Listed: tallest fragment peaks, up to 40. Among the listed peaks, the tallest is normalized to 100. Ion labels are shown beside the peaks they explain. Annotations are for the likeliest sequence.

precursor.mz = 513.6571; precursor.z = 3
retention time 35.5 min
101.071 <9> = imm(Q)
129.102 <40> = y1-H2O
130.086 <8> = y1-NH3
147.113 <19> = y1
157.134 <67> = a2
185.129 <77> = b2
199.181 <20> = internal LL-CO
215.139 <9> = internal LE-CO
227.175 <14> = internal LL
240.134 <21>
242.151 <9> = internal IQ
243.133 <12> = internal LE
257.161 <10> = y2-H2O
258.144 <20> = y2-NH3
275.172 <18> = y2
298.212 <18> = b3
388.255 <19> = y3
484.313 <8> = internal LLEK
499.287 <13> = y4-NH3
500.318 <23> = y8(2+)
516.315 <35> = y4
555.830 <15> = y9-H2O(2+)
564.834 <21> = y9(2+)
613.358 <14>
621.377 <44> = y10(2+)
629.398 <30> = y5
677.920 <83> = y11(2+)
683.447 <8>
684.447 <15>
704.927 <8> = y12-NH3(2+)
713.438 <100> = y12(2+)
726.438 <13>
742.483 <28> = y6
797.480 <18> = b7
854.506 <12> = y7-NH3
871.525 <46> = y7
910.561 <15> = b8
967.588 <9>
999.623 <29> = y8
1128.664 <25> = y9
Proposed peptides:
#1 IALLEKELIQLQK - 99%
Modifications: none; Elemental formula: C71H127N17O20; Monoisotopic mass: 1537.9443 Da; Precursor error: +3.3 ppm; Share of listed intensity explained: 92%; Protein match: Uncharacterized protein (Celly_2077, F0REC3); Protein's organism: Cellulophaga lytica

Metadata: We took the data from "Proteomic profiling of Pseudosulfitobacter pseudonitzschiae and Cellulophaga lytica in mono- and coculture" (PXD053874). Organisms in this study: Cellulophaga lytica and Pseudosulfitobacter pseudonitzschiae. The sample: material: cells from agar colonies; medium: RMAR agar (1.2% agar). The protein sample was treated with trypsin for digestion. Peptides were fragmented with HCD and the spectra were recorded on Orbitrap Exploris 480.